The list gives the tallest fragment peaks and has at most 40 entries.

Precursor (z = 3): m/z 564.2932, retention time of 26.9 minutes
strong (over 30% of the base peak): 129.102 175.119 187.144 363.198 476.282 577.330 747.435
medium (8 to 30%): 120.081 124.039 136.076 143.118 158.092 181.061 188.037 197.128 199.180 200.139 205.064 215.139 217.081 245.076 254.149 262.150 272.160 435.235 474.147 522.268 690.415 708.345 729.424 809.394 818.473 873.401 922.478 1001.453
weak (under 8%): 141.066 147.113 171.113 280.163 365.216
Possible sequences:
1) DENDKISAAGLTLTSR (99%)
PTMs: none
Formula: C69H119N21O28
Calculated monoisotopic mass: 1689.8533 Da
Matched intensity: 67%
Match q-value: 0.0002
From protein: Flavoredoxin (flr_1, C7GDU6)
Species: Roseburia intestinalis
Precursor neutral mass: 1689.858 Da
Ion assignments:
y1: 175.119
y2: 262.150
y3: 363.198
y4: 476.282
y5: 577.330
y6: 690.415
y7: 747.435
y8: 818.473
b2: 245.076
b4: 474.147
b8: 873.401
b10: 1001.453
y1-NH3: 158.092
y5-H2O^2+: 280.163
y7-H2O: 729.424
y7-H2O^2+: 365.216
a2: 217.081
internal GL-CO: 143.118
internal GL: 171.113
internal LT-CO: 187.144
internal LT-H2O: 197.128
internal LT: 215.139
internal ISA-H2O: 254.149
internal ISA: 272.160

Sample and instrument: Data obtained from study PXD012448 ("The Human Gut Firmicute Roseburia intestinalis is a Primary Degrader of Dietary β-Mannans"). organism=Roseburia intestinalis L1-82. Conditions of this sample: strain: L1-82; genome: PRJNA30005; medium: YCFA with 0.5% acetylated galactoglucomannan; time: mid-exponential phase. Digest: trypsin. Spectra from Q Exactive, fragmentation method HCD.